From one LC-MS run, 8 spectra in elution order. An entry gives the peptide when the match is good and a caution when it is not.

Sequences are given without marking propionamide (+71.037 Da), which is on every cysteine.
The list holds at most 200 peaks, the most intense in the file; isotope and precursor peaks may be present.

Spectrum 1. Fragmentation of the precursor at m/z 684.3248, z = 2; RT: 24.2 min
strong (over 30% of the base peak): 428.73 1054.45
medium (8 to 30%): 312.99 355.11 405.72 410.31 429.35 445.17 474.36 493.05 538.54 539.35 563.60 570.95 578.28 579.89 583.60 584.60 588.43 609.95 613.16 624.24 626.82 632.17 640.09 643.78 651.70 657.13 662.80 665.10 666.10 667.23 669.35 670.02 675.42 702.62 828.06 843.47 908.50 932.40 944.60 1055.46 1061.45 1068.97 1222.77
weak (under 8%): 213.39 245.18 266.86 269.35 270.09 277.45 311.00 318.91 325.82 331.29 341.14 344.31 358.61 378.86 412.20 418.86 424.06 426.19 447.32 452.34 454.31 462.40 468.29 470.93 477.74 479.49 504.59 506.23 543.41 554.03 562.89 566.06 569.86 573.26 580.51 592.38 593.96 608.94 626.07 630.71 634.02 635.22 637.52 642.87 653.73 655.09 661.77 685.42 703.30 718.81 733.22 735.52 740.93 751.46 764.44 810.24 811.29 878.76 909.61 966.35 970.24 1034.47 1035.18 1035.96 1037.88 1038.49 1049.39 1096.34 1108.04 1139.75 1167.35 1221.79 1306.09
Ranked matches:
- AQIPETTSDYDK (toss-up, 40%)
- something unlisted (toss-up, 60%)
Peak annotations: b(3)+ 312.99; b(4)+ 410.31; b(5)+ 539.35; y(10)++ 584.60; p-H2O++ 675.42; b(8)-H2O+ 810.24

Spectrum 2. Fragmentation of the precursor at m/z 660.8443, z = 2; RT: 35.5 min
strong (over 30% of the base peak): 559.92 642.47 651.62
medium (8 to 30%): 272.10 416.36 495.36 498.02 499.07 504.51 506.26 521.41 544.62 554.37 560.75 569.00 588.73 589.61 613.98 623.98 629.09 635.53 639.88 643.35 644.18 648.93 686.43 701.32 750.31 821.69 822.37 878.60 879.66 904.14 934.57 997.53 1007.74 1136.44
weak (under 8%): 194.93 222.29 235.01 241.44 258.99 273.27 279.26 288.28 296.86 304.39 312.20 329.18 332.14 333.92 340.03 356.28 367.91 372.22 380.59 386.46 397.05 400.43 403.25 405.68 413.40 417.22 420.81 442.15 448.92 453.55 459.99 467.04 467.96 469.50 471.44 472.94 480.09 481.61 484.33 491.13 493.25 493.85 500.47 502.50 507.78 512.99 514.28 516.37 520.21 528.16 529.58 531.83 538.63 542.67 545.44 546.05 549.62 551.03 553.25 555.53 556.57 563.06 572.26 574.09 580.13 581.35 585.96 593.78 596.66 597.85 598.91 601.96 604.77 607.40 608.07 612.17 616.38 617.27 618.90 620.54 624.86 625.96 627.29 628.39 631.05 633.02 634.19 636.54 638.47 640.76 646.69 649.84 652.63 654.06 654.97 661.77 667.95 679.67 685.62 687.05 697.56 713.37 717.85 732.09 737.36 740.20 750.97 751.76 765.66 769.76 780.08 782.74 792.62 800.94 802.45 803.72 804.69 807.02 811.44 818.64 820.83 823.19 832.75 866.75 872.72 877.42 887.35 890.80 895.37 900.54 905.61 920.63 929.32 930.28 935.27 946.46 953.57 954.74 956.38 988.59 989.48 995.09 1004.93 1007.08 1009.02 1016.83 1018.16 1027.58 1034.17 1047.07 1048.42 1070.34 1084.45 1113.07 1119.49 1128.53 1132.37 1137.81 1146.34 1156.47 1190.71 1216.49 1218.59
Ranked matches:
- AIEEKDEAFIR (very likely, 95%)
Calculated mass: 1319.6721 Da
Bond coverage: 7 of 10
Protein: Methyltetrahydrofolate cobalamin methyltransferase (CPZ25_011950, A0A4P9C8U9)
Peak annotations: y(2)+ 288.28; y(8)++ 504.51; y(4)+ 506.26; b(5)-NH3+ 554.37; b(5)-NH3+ isotope 555.53; y(9)-H2O++ 559.92; y(9)++ 569.00; y(5)+ 635.53; y(5)+ isotope 636.54; p-H2O++ 651.62; b(6)+ 686.43; y(6)+ 750.31; y(7)+ 878.60; y(7)+ isotope 879.66; y(8)+ 1007.74; y(9)+ 1136.44

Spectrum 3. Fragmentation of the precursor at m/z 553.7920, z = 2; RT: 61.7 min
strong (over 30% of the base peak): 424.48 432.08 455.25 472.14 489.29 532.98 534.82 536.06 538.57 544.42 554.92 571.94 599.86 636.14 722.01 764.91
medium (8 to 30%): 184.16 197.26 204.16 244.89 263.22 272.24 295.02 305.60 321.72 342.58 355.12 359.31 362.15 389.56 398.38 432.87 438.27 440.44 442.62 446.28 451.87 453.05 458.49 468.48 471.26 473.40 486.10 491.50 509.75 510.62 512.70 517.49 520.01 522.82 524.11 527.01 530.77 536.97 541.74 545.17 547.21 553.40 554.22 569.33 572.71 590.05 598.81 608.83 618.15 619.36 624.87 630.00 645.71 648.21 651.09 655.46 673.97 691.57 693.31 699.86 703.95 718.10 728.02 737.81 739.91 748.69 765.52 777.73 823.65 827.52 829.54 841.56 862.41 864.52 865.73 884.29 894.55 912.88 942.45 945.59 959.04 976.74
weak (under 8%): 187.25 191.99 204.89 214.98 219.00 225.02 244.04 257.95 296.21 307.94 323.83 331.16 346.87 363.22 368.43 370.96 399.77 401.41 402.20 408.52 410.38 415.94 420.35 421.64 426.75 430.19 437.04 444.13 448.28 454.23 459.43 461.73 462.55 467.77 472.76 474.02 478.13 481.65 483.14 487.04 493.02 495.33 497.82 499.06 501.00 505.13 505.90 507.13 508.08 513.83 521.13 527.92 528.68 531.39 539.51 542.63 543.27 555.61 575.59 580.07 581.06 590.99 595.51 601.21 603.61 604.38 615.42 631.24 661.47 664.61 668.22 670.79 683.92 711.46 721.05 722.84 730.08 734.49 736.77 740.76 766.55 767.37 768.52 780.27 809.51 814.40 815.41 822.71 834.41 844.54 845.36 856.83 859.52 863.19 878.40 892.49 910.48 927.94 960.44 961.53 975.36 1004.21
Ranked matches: no reliable match

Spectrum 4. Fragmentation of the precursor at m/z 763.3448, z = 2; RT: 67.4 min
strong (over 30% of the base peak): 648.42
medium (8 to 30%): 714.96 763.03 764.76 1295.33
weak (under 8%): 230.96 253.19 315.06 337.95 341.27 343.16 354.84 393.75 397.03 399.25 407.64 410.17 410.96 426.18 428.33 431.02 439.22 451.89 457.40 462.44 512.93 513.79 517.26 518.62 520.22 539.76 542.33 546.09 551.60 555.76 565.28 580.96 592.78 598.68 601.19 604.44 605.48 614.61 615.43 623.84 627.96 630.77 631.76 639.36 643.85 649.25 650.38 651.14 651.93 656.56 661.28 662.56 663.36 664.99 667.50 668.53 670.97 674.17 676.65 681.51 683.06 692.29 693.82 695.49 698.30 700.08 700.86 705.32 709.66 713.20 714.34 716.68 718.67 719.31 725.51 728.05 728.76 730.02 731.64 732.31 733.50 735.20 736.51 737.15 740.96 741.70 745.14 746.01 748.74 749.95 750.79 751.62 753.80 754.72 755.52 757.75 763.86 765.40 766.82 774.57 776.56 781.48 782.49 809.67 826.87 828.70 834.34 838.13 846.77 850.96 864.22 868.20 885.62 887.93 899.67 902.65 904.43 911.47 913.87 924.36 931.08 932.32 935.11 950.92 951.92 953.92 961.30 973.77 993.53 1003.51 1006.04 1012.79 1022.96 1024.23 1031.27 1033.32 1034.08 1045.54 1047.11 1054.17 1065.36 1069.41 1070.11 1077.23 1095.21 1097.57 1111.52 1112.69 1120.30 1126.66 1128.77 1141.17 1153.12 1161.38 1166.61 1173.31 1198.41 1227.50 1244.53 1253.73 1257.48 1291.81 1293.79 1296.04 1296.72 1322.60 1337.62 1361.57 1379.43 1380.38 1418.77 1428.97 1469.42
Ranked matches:
- TEPSMNDSAIDFAK (long shot, 30%)
- something unlisted (likely, 70%)
Peak annotations: y(12)++ 648.42; y(10)+ 1111.52; y(10)+ isotope 1112.69; y(12)+ 1295.33; b(13)+ 1379.43; b(13)+ isotope 1380.38

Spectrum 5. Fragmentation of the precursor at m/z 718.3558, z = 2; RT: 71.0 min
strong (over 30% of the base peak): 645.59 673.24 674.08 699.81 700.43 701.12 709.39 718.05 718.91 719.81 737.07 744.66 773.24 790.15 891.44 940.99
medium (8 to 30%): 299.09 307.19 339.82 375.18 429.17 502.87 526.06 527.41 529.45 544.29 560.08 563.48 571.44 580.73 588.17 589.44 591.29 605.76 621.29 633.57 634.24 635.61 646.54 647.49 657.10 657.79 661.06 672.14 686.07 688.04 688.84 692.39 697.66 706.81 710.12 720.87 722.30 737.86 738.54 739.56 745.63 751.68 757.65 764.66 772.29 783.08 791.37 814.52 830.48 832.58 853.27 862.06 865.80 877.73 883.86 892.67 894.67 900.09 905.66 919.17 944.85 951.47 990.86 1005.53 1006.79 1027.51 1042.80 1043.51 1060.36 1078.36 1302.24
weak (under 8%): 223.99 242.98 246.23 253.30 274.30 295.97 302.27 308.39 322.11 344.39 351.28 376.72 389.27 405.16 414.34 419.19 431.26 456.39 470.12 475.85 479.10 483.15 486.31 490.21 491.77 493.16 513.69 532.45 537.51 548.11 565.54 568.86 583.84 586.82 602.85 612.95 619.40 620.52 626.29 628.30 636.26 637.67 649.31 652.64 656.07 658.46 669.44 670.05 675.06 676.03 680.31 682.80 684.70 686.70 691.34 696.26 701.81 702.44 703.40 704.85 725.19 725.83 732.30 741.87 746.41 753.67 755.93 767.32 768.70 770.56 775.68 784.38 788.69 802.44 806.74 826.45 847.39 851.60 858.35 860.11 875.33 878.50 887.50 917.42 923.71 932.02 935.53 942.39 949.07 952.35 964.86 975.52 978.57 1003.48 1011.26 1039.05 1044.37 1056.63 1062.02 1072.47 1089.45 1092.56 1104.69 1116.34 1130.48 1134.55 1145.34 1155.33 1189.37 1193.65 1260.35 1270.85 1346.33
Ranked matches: unidentified

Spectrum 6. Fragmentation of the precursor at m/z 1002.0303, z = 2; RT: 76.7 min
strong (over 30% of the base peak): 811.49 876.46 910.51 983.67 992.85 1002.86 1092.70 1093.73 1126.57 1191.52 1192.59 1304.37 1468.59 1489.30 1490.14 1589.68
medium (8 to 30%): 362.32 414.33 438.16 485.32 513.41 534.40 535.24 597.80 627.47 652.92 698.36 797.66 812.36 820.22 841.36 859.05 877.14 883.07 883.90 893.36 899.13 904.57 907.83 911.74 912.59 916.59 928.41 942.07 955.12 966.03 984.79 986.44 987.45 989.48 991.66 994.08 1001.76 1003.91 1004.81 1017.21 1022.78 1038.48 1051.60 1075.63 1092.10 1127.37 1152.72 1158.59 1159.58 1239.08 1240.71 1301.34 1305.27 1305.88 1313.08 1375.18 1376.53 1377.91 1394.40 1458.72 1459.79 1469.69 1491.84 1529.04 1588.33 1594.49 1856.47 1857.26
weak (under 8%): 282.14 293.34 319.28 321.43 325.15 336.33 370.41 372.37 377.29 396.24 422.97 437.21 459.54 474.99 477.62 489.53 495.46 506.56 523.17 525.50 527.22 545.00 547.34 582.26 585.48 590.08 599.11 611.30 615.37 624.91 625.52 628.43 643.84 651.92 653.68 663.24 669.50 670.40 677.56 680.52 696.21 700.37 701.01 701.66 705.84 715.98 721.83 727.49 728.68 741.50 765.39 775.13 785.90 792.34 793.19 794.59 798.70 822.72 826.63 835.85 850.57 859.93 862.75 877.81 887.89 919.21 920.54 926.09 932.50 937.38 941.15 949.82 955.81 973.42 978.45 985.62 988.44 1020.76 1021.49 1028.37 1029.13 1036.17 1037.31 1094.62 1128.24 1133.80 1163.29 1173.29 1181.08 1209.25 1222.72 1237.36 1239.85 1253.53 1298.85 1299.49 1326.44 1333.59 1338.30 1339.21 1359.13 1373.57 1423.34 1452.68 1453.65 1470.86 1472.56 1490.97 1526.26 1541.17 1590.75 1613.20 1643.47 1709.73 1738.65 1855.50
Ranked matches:
- LGDKVNAIVTDLNDGSGSVK via the M+1 peak (very likely, 90%)
Calculated mass: 2001.0378 Da
Bond coverage: 11 of 19
Peak annotations: b(4)-H2O+ 396.24; b(4)+ 414.33; a(5)+ 485.32; b(5)+ 513.41; y(6)+ 534.40; y(6)+ isotope 535.24; b(6)+ 627.47; b(6)+ isotope 628.43; y(13)++ 652.92; a(7)+ 670.40; b(7)+ 698.36; b(8)+ 811.49; b(8)+ isotope 812.36; y(17)++ 859.05; y(9)+ 876.46; b(9)-NH3+ 893.36; b(9)+ 910.51; y(18)++ 916.59; y(10)-H2O+ 973.42; y(10)+ 991.66; p-H2O++ 992.85; y(11)+ 1092.70; y(11)+ isotope 1093.73; b(11)+ 1126.57; y(12)+ 1191.52; y(12)+ isotope 1192.59; b(12)-NH3+ 1222.72; y(13)+ 1304.37; y(13)+ isotope 1305.27; b(14)+ 1468.59; b(14)+ isotope 1469.69

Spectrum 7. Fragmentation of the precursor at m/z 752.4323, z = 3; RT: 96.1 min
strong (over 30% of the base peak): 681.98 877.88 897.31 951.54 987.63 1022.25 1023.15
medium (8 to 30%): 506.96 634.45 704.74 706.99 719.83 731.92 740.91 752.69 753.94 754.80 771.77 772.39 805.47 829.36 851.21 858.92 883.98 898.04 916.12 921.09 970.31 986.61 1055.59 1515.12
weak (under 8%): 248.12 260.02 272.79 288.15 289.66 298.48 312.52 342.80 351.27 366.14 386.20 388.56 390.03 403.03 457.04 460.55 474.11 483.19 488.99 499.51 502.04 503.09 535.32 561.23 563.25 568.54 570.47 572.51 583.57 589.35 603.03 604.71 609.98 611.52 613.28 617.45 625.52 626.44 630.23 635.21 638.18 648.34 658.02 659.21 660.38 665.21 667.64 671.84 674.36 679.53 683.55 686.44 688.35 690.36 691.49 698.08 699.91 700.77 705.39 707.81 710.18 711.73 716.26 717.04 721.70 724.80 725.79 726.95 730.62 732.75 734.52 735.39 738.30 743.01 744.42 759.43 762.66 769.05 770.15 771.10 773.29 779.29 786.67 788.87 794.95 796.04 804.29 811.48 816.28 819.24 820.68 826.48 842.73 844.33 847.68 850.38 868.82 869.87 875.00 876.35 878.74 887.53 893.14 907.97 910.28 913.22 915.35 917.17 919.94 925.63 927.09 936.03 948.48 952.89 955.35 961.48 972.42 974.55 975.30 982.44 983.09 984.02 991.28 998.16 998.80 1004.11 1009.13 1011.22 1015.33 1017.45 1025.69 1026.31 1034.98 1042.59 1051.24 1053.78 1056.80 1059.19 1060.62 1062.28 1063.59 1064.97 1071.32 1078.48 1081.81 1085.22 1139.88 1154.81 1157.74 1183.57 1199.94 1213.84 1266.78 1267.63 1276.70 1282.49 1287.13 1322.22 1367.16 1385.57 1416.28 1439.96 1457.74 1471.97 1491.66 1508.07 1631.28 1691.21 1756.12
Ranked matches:
- VLAAFPDEGKVRVEGVNILTK (very likely, 95%)
Calculated mass: 2254.2685 Da
Bond coverage: 9 of 20
Protein: Large ribosomal subunit protein uL24 (rplX, A0A4P9C847)
Peak annotations: y(2)+ 248.12; y(19)+++ 681.98; y(13)++ 706.99; y(20)+++ 719.83; y(7)+ 744.42; y(14)++ 771.77; y(15)++ 829.36; y(16)++ 877.88; y(18)++ 986.61; y(19)++ 1022.25

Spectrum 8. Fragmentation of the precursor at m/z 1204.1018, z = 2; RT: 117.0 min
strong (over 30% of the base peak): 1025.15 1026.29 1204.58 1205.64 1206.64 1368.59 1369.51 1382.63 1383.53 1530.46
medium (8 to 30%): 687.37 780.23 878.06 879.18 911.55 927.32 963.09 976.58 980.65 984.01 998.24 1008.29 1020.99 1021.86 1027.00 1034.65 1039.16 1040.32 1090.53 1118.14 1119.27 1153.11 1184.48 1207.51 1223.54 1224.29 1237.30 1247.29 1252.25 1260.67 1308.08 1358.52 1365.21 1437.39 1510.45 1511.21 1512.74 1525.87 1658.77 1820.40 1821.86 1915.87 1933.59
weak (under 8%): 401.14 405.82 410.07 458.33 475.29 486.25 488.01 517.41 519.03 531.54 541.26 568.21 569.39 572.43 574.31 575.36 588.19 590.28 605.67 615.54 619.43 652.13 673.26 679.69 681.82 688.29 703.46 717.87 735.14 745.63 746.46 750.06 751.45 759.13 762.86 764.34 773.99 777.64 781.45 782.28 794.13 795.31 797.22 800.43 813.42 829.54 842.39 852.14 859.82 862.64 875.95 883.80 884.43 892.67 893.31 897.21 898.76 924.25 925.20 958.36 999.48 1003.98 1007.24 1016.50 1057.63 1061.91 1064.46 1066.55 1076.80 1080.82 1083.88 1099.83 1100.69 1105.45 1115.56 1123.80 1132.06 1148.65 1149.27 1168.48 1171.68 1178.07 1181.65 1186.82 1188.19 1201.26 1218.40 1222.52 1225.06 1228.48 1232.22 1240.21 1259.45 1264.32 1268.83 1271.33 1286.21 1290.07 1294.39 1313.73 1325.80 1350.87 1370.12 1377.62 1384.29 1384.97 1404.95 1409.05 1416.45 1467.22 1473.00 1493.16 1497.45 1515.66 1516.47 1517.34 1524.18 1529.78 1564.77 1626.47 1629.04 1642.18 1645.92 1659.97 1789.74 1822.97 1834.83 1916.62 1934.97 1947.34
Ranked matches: unknown

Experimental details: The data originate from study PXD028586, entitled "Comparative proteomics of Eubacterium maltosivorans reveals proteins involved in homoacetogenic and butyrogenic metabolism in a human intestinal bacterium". Organism(s): Eubacterium maltosivorans. Experimental condition: material: cells; time: late exponential phase. Digestion: trypsin. Measured on LTQ Orbitrap (CID). Fragment masses are of low resolution, good to about 0.5 m/z.